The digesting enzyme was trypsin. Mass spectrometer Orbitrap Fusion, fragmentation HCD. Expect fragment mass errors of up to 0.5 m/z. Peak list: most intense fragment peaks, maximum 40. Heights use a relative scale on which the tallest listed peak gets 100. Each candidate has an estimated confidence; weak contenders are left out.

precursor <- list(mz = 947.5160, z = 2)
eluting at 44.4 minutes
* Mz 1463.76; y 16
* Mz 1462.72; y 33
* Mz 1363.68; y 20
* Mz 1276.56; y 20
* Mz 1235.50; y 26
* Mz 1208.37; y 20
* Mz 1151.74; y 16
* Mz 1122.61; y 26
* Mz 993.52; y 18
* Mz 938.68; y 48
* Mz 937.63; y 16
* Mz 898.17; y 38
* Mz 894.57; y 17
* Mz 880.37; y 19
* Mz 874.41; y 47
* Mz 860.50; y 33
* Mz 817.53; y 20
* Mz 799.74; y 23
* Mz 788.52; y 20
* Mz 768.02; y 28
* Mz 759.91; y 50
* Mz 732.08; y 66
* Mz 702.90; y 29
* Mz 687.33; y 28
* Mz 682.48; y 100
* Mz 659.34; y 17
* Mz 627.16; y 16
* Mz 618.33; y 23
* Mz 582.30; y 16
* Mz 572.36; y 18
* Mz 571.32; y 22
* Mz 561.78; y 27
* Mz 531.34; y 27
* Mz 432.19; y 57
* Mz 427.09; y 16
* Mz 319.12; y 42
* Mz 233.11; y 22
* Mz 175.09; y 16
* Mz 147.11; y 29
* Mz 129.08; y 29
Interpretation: FIDNPRHIEIQVLGDK
Reliability: 99%
Modified residues: none; Formula: C85H136N24O25; Theoretical neutral mass: 1893.0108 Da; Bonds covered: 12 of 15; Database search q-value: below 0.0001; Protein match: Propionyl-CoA carboxylase alpha chain, mitochondrial (Pcca, Q91ZA3); Organism: Mus musculus; Precursor neutral mass: 1893.017 Da; Order taken from the database: F1-I2, P5-R6, G14-D15
Fragment ions:
* Mz 1463.76; y 16; annotation b12+ 13C
* Mz 1462.72; y 33; annotation b12+
* Mz 1363.68; y 20; annotation b11+
* Mz 1276.56; y 20; annotation n/a
* Mz 1235.50; y 26; annotation b10+
* Mz 1208.37; y 20; annotation n/a
* Mz 1151.74; y 16; annotation y10+
* Mz 1122.61; y 26; annotation b9+
* Mz 993.52; y 18; annotation b8+
* Mz 938.68; y 48; annotation p-H2O++
* Mz 937.63; y 16; annotation n/a
* Mz 898.17; y 38; annotation n/a
* Mz 894.57; y 17; annotation n/a
* Mz 880.37; y 19; annotation b7+
* Mz 874.41; y 47; annotation y15++ or b15++
* Mz 860.50; y 33; annotation n/a
* Mz 817.53; y 20; annotation y14++
* Mz 799.74; y 23; annotation n/a
* Mz 788.52; y 20; annotation b13++
* Mz 768.02; y 28; annotation n/a
* Mz 759.91; y 50; annotation y13++
* Mz 732.08; y 66; annotation b12++
* Mz 702.90; y 29; annotation y12++
* Mz 687.33; y 28; annotation n/a
* Mz 682.48; y 100; annotation b11++
* Mz 659.34; y 17; annotation y6+
* Mz 627.16; y 16; annotation n/a
* Mz 618.33; y 23; annotation b10++
* Mz 582.30; y 16; annotation n/a
* Mz 572.36; y 18; annotation n/a
* Mz 571.32; y 22; annotation n/a
* Mz 561.78; y 27; annotation b9++
* Mz 531.34; y 27; annotation y5+
* Mz 432.19; y 57; annotation y4+
* Mz 427.09; y 16; annotation n/a
* Mz 319.12; y 42; annotation y3+
* Mz 233.11; y 22; annotation a2+
* Mz 175.09; y 16; annotation n/a
* Mz 147.11; y 29; annotation y1+
* Mz 129.08; y 29; annotation y1-H2O+